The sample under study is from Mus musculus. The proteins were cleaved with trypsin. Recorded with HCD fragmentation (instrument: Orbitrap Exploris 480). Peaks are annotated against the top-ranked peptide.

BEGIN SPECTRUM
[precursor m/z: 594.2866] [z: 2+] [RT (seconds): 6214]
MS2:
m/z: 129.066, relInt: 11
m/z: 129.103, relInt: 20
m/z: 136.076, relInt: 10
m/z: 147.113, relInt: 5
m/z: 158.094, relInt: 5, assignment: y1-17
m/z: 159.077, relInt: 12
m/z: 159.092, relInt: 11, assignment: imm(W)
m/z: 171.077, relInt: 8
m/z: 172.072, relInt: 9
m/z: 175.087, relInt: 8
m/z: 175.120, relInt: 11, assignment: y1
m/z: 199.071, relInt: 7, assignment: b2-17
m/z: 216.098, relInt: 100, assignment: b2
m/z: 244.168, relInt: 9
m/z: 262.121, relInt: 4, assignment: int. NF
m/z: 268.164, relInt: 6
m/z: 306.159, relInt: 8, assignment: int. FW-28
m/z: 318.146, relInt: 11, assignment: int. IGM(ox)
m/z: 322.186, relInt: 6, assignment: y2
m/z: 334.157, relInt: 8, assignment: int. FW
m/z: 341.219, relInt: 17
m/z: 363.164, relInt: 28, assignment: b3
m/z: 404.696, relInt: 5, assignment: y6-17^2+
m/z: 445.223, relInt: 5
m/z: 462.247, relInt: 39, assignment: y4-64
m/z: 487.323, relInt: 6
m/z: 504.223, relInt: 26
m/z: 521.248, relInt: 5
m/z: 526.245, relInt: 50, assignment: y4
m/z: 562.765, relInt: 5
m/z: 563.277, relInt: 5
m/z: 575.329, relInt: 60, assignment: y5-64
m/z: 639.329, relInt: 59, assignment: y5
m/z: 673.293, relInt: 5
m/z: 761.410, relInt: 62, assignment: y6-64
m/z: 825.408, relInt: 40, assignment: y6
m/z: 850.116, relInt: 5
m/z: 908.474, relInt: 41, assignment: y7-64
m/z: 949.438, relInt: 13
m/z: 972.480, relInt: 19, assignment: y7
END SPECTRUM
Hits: {"TNFWIGM(ox)FR": "99%"}
Modifications: oxidation on M7
Explained intensity: 75%
Bonds covered: 6 of 8
Observed mass: 1186.559 Da
Order not shown by the fragments: T1-N2, G6-M7